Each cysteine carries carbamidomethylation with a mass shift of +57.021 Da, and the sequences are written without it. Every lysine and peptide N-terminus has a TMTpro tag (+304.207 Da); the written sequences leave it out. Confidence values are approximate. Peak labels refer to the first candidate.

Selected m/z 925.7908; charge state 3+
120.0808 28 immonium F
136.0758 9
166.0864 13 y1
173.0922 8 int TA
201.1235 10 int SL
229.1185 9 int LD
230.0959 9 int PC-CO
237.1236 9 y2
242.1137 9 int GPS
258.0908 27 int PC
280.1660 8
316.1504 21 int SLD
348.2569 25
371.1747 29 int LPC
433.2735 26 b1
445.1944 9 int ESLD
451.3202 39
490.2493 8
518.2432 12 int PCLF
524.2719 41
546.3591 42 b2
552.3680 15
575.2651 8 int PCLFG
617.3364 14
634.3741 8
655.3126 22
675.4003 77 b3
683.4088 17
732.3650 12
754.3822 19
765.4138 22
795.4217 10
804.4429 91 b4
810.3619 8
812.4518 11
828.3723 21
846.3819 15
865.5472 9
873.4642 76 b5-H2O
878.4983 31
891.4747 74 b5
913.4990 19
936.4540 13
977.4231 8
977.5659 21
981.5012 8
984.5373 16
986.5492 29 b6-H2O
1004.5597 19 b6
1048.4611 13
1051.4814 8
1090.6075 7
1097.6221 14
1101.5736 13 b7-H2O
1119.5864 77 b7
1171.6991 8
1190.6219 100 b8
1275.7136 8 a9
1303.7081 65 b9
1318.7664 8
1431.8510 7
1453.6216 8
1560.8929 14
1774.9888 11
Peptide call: QLEESLDALPCLFGPSSMASTAF 0.99
Calculated mass: 2774.3468 Da
Precursor mass error: +1.4 ppm
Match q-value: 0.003
Protein match: Rho family-interacting cell polarization regulator 1 (Ripor1, Q4FZU8)
Location: 1195-1217
Species: Rattus norvegicus
Residues whose order the peaks leave open: P10-T21
Likely co-fragmented peptide: VTEMLVNVLNICSDDELGSEEDGFDGATAAAR, 4+, precursor 926.44. Ions: y7 617.3364, b3 634.3741, y8 732.3650, b4 765.4138, b5 878.4983, y10 936.4540, b6 977.5659, y11 1051.4814, y15 1453.6216

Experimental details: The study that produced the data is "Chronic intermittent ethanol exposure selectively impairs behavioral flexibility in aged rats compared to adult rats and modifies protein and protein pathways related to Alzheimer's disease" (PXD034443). Sample species: Rattus norvegicus. The proteins underwent trypsin digestion. The mass spectrometer was Q Exactive HF.